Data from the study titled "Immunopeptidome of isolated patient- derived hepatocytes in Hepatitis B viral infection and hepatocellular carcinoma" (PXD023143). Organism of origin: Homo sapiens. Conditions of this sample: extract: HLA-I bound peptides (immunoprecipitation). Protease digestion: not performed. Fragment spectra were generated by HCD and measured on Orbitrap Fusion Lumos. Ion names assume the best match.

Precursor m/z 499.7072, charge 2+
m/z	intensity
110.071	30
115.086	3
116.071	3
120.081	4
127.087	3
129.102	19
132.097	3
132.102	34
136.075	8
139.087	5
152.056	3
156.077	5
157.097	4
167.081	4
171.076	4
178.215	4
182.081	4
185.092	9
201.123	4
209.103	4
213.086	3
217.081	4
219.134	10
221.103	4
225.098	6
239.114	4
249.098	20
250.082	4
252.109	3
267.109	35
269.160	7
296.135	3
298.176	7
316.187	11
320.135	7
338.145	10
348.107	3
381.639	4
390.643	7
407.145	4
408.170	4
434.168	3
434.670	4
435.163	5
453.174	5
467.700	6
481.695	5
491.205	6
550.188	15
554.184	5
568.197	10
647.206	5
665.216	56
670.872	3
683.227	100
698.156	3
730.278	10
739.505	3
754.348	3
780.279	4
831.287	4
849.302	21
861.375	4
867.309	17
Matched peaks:
132.102	y1
219.134	y2
316.187	y3
267.109	b2
338.145	b3
453.174	b4
568.197	b5
683.227	b6
780.279	b7
390.643	b7++
867.309	b8
201.123	y2-H2O
298.176	y3-H2O
249.098	b2-H2O
320.135	b3-H2O
435.163	b4-H2O
550.188	b5-H2O
665.216	b6-H2O
381.639	b7-H2O++
849.302	b8-H2O
239.114	a2
157.097	int. PS-CO
167.081	int. PS-H2O
185.092	int. PS
209.103	int. HA
213.086	int. DP
110.071	immonium H
Leading candidate: EHADDDPSL - 99%
Mods: none
Elemental formula: C40H59N11O19
Calculated monoisotopic mass: 997.3989 Da
Precursor error: +1.0 ppm
Share of listed intensity explained: 71%
Backbone bonds with an ion: 7 of 8
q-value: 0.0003
Protein's organism: Homo sapiens
Neutral mass: 997.400 Da